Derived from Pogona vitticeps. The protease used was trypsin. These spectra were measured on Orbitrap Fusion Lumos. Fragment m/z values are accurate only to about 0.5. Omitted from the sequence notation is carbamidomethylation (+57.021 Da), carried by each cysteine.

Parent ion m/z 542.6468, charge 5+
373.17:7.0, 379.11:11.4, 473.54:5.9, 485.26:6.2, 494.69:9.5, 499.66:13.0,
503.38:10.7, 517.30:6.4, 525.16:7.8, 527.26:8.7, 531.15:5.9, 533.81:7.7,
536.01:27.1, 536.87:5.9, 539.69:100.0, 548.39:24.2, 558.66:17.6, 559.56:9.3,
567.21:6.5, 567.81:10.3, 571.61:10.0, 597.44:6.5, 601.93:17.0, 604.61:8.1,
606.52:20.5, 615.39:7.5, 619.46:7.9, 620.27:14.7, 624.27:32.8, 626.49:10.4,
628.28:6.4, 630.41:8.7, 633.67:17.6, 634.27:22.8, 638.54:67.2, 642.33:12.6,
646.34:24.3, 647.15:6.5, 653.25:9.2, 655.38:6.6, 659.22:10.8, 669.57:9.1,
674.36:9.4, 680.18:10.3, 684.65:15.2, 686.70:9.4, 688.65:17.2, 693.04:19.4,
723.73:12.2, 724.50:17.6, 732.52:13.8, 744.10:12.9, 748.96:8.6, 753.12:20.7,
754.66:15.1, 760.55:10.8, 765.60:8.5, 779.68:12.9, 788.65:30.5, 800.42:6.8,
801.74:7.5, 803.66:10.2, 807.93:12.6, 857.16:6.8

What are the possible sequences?
CGACGKTVYHAEEIQCNGRSFHK
Posterior probability: 0.99

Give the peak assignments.
mz,ion
674.36,y(5)+
624.27,y(10)++
688.65,y(11)++ +E
753.12,y(12)++ +E
788.65,y(13)++ +A
857.16,y(14)++ +H
634.27,b(6)+
732.52,b(13)++

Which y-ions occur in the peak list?
y5, y10, y11, y12, y13 and y14.

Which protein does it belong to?
Cysteine and glycine-rich protein 3 (CSRP3, A0A6J0SQ70), residues 10 to 32.